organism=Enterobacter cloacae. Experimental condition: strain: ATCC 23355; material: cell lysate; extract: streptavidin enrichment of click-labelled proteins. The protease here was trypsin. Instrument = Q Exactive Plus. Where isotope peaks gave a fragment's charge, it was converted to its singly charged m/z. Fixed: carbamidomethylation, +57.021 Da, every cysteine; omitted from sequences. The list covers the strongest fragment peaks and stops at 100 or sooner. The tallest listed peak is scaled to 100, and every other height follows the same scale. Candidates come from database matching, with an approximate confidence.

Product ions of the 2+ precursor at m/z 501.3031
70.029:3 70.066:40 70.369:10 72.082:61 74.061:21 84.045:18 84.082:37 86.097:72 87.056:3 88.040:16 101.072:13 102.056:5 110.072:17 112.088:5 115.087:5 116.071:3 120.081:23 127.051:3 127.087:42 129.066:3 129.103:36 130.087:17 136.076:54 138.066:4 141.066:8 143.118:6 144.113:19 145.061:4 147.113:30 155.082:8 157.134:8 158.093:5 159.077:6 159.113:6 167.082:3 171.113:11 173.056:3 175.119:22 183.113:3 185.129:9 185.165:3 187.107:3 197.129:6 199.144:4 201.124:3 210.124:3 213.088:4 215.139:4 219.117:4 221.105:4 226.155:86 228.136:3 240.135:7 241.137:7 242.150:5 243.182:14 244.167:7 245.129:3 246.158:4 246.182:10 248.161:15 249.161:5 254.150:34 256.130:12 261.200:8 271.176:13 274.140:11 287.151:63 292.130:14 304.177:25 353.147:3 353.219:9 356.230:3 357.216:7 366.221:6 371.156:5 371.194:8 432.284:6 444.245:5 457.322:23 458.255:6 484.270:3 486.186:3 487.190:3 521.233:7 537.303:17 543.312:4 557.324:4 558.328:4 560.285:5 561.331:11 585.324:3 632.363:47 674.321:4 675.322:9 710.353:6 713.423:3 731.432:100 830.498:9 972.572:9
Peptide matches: not identified
Observed mass: 1000.592 Da